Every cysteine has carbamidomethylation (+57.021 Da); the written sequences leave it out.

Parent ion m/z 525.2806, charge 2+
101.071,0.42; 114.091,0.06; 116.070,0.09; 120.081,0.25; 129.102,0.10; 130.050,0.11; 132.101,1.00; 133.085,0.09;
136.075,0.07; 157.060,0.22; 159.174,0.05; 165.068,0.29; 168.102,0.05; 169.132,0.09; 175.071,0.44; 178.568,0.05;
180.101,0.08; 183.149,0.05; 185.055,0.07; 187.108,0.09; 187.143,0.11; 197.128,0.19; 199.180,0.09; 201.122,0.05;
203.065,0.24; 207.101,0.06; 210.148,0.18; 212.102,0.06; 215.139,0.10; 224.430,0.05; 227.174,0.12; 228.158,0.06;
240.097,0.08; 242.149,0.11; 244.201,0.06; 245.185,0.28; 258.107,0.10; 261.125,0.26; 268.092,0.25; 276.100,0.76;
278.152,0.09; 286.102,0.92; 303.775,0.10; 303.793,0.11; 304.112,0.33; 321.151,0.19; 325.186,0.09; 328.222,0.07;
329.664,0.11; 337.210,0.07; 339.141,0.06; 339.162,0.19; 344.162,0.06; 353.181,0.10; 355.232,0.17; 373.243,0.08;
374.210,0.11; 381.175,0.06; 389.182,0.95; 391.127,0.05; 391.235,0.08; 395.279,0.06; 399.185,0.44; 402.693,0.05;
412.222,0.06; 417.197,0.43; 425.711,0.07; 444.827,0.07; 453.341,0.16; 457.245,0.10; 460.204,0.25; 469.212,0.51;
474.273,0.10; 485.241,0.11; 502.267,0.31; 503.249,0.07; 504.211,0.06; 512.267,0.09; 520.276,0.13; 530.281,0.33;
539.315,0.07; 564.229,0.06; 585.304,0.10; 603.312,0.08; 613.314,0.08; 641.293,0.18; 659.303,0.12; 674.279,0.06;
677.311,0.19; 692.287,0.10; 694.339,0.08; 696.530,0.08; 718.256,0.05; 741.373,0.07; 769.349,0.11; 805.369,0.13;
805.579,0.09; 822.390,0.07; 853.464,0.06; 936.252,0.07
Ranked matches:
  DSTLIM(ox)QLL (99%)
Modified residues: oxidation on M6
Formula: C45H80N10O16S
Calculated mass: 1048.5474 Da
Intensity explained: 47%
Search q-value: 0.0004
Peptide ends: one end was not made by the enzyme
Ion assignments: imm. Q 101.071, y1-H2O+ 114.091, y1+ 132.101, a2+ 175.071, b2-H2O+ 185.055, b2+ 203.065, y2-H2O+ 227.174, y2+ 245.185, b3-H2O+ 286.102, b3+ 304.112, int TLI 328.222, y3-H2O+ 355.232, y3+ 373.243, int LIM(ox) 374.210, int IM(ox)Q 389.182, b4-H2O+ 399.185, b4+ 417.197, y4-H2O+ 502.267, y4-NH3+ 503.249, b5-H2O+ 512.267, y4+ 520.276, b5+ 530.281, b6-CH4SO+ 613.314, b6-H2O+ 659.303, b6+ 677.311, b7-CH4SO+ 741.373, b7+ 805.369

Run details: The sample originates from Actinia fragacea. Sample details: extract: SDT buffer protein extract, trypsin digest. Enzyme: trypsin. Instrument: Q Exactive HF; fragmentation: HCD.